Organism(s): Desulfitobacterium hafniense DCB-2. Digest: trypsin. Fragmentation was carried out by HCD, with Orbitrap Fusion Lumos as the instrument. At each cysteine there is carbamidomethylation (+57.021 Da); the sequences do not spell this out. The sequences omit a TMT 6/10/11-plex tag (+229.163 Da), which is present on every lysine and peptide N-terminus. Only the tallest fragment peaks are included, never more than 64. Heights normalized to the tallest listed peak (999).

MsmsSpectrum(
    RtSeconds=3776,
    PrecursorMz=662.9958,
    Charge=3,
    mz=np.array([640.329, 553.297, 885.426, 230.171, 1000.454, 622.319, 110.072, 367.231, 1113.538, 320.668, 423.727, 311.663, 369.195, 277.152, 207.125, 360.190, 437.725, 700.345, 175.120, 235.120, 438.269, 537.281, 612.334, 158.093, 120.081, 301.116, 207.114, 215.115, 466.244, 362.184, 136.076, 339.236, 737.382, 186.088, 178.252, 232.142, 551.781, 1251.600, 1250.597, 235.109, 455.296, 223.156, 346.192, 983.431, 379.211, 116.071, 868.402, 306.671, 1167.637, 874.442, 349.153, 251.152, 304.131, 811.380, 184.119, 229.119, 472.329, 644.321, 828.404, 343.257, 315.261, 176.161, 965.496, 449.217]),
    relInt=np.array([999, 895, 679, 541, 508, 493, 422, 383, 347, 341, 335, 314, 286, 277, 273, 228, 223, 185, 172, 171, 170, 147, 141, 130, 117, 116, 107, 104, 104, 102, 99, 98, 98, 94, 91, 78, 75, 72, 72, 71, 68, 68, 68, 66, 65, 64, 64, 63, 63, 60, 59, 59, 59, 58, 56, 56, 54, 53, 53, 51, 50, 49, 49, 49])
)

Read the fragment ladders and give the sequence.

Precursor (3+) at m/z 662.9958: neutral mass 1985.966 Da.

y ions, from the C-terminus, starting at water plus a proton (19.018):
y1 175.120: +156.102 = R
y2 232.142: +57.022 = G
y3 379.211: +147.069 = F
y4 466.244: +87.033 = S
y5 537.281: +71.037 = A
y6 700.345: +163.064 = Y
y7 828.404: +128.059 = Q
y8 885.426: +57.022 = G
y9 1000.454: +115.028 = D
y10 1113.538: +113.084 = L/I
y11 1250.597: +137.059 = H
MH+ exceeds the last y ion by 736.38, corresponding to an unresolved gap

Stepping through the b ions from the N-terminus, beginning from a proton (1.007):
b1 367.231: +366.224 = H with the terminal +229.16
b2 438.269: +71.038 = A
b3 553.297: +115.028 = D
b4 640.329: +87.032 = S
b5 737.382: +97.053 = P
b6 874.442: +137.060 = H

The match is HADSPHLDGQYASFGR (calculated mass 1985.955 Da). The masses do not tell L from I, so that choice is not read from the ladders.

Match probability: 99%
Ions assigned:
ion	m/z
b4	640.329
b3	553.297
y8	885.426
intact tag	230.171
y9	1000.454
b4-H2O	622.319
imm H	110.072
b1	367.231
y10	1113.538
b4++	320.668
b4-H2O++	311.663
b5++	369.195
b3++	277.152
internal PH-CO	207.125
b5-H2O++	360.190
b6++	437.725
y6	700.345
y1	175.120
internal PH	235.120
b2	438.269
y5	537.281
a4	612.334
y1-NH3	158.093
imm F	120.081
internal DGQ	301.116
internal YA-CO	207.114
y2-NH3	215.115
y4	466.244
y3-NH3	362.184
imm Y	136.076
a1	339.236
b5	737.382
internal GQ	186.088
y2	232.142
b8++	551.781
y11 isotope	1251.600
y11	1250.597
internal YA	235.109
internal HL-CO	223.156
y9-NH3	983.431
y3	379.211
y8-NH3	868.402
b6	874.442
internal GQY	349.153
internal HL	251.152
y7-NH3	811.380
b1++	184.119
internal LD	229.119
b10++	644.321
y7	828.404
y4-NH3	449.217